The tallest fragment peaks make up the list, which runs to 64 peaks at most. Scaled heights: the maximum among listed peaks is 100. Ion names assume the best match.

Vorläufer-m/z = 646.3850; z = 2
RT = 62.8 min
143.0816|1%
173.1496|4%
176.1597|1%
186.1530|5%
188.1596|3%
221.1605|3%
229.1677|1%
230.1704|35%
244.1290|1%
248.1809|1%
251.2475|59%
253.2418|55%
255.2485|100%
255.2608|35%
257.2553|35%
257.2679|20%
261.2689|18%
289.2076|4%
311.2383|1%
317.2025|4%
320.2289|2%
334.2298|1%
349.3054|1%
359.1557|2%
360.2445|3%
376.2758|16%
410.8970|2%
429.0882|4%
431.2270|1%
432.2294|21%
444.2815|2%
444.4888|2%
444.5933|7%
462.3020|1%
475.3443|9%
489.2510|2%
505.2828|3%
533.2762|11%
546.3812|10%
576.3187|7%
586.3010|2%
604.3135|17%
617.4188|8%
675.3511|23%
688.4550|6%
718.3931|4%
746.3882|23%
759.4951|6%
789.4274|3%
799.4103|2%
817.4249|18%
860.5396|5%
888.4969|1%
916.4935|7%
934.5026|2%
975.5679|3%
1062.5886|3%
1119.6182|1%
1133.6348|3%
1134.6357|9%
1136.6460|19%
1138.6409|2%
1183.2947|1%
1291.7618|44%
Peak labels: y1 +K[+229.1629] 376.2758, y2 +V 475.3443, y3 +A 546.3812, y4 +A 617.4188, y5 +A 688.4550, y6 +A 759.4951, y7 +T 860.5396, y8 +D 975.5679, b1 +[+229.1629]-S 317.2025, b2 +D 432.2294, b3 +T 533.2762, b4 +A 604.3135, b5 +A 675.3511, b6 +A 746.3882, b7 +A 817.4249, b8 +V 916.4935, b4-H2O 586.3010, b7-H2O 799.4103, a1 289.2076, a3 505.2828, a4 576.3187, a6 718.3931, a7 789.4274, a8 888.4969, p 1291.7618, TAA internal 244.1290, DTAA internal 359.1557, whole tag 230.1704
Candidate: [+229.1629]-SDTAAAAVK[+229.1629]
Assignment confidence: secure
Runners-up: none
PTMs: a TMT 6/10/11-plex tag on the N-terminus and a TMT 6/10/11-plex tag on K9
Molecular formula: C50[13C]8H100N12[15N]2O18
Calculated monoisotopic mass: 1290.7549 Da
Matched intensity: 42%
Cleavages seen: 8 of 8
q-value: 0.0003
Neutral mass: 1290.755 Da
Residues the ladder does not order: none

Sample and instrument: organism=Cyprinodon variegatus. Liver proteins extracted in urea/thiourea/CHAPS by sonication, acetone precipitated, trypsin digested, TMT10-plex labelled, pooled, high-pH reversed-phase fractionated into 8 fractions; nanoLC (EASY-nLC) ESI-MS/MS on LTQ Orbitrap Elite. The enzyme used for digestion was trypsin. The instrument was LTQ Orbitrap Elite.